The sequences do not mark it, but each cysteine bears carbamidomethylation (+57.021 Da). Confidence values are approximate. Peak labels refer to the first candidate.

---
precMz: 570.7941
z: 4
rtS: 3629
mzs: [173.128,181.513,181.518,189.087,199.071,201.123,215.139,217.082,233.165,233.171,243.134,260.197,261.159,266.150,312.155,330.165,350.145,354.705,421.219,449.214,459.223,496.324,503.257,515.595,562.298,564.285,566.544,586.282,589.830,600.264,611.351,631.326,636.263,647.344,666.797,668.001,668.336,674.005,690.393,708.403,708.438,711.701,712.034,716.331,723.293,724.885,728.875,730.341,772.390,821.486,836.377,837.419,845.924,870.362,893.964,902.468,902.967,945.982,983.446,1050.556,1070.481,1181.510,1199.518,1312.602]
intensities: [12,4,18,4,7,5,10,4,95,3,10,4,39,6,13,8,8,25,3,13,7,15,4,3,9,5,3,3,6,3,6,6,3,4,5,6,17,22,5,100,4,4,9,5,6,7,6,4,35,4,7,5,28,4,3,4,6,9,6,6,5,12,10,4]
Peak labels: 260.197 is y(2) +IK, 496.324 is y(4) +HV, 611.351 is y(5) +D, 708.403 is y(6) +P, 354.705 is y(6)^2, 821.486 is y(7) +I, 1050.556 is y(9) +DN, 589.830 is y(10)^2 +K, 647.344 is y(11)^2 +D, 728.875 is y(12)^2 +Y, 772.390 is y(13)^2 +S, 845.924 is y(14)^2 +F, 564.285 is y(14)^3, 902.468 is y(15)^2 +L, 945.982 is y(16)^2 +S, 674.005 is y(17)^3 +E, 711.701 is y(18)^3 +L, 261.159 is b(2) +FL, 730.341 is b(12)^2, 690.393 is y(6)-H2O, 837.419 is y(14)-NH3^2, 459.223 is b(4)-H2O, 233.165 is a(2), 173.128 is SL-CO internal, 189.087 is ES-CO internal, 199.071 is ES-H2O internal, 201.123 is SL internal, 215.139 is LE-CO internal, 217.082 is ES internal, 243.134 is LE internal, 312.155 is LES-H2O internal, 330.165 is LES internal, 350.145 is PDH internal, 449.214 is PDHV internal, 562.298 is PDHVI internal, 712.034 is y(18)^3 M+1, 902.967 is y(15)^2 M+1
Sequence: FLESLFSYDKDNIPDHVIK, probability 99%
Mods: none
Theoretical neutral mass: 2279.1474 Da
Precursor error: -0.0 ppm
Intensity explained: 78%
Protein match: Uncharacterized protein (CHLRE_09g392282v5, A0A2K3DE97)
Residues the ladder does not order: D11-N12, H16-V17, I18-K19

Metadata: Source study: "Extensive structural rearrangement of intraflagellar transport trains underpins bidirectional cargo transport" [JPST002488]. The biological source of the sample is Chlamydomonas reinhardtii. Deciliated cilia cross-linked in situ with 1 mM DSSO, acetone precipitated, reduced, alkylated, digested with trypsin/LysC, C18 desalted, fractionated by Superdex 30 size exclusion chromatography; Orbitrap Eclipse LC-MS with FAIMS at several compensation voltages. Experimental condition: strain: CC-4422 (dhc1b-3, mt+); genotype: dhc1b-3 temperature-sensitive dynein-2 heavy chain mutant; material: cilia; treatment: 34 °C for 10 hours, in situ DSSO cross-linking; medium: Tris-acetate-phosphate (TAP); extract: DSSO cross-linked peptides, size exclusion chromatography fraction; fraction: SEC C4. Proteolysis was carried out with trypsin. MS instrument: Orbitrap Eclipse.